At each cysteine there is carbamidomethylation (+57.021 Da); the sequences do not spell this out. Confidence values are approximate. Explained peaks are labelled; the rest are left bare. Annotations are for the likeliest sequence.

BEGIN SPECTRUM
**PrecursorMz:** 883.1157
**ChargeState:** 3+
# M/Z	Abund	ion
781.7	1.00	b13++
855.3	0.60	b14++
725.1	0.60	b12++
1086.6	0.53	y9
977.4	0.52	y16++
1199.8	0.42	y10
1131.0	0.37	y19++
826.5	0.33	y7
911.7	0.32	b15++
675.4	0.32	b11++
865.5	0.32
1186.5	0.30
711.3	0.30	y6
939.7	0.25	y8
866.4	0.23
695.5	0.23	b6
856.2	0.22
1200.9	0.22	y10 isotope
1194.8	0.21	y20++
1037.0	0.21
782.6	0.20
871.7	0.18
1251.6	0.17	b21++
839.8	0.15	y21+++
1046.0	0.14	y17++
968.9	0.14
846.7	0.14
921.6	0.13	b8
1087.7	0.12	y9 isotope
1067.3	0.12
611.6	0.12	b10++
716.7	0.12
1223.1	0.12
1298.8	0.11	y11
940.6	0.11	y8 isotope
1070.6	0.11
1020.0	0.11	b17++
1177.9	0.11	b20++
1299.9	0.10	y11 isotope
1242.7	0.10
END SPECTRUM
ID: MKQGIHPEYHQVIFLDTTTNFK (confidence 0.99)
Elemental formula: C121H183N31O34S
Calculated monoisotopic mass: 2646.3264 Da
Error: -0.4 ppm
Matched intensity: 75%
Order not fixed by the main ion series: G4-I5, P7-E8, Y9-H10, T18-N20

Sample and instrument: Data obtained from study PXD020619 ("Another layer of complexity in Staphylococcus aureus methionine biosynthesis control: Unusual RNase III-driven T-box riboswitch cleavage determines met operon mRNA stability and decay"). Derived from Staphylococcus aureus subsp. aureus str. Newman. The sample: strain: Newman; material: cells; medium: chemically defined medium without methionine; treatment: methionine addition after methionine deprivation; dose: 10 mM methionine. Digestion enzyme: trypsin. Fragment masses are of low resolution, good to about 0.5 m/z.